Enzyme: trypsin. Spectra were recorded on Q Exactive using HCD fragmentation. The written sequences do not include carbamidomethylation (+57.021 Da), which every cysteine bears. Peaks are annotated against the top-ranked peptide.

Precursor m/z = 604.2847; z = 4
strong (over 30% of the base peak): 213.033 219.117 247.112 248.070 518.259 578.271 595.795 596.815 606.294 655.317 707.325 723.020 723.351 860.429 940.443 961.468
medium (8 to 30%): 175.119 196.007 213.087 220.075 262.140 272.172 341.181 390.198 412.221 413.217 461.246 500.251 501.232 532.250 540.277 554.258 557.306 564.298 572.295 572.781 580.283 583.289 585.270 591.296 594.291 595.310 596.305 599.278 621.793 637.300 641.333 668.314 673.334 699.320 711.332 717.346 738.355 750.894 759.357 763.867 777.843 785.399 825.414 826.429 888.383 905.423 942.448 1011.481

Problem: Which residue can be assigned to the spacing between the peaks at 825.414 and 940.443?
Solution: A residue mass of 115.027, that of asparagine (N) with deamidation, matches the observed gap of 115.029.

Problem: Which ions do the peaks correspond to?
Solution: b2 (248.070); y21+++ isotope (723.351); y5 (655.317); y21+++ (723.020); y8 (940.443); y14++ (707.325); y4 (518.259); y11++ (578.271); y7 (825.414); y12++ (621.793); a2 (220.075); y9 (1011.481); internal PDK (341.181); y7++ (413.217); b9++ (501.232); internal PDKA (412.221); y15++ (763.867); y5-H2O (637.300); internal PDKAQ (540.277); y4-H2O (500.251); y18-NH3++ (905.423); b8 (888.383); y3 (390.198); y2 (262.140)

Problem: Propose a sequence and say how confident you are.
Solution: SCPDKAQTIGNSGSAN[Deamidated]GIHQQDK (0.99)

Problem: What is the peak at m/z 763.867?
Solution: Peak at m/z 763.867, assigned y15++: the last 15 residues (IGNSGSANGIHQQDK), charge 2+.

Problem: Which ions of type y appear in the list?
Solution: y2, y3, y4, y5, y7, y8, y9, y11, y12, y14, y15 and y21.

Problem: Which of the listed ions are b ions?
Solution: b2, b8 and b9.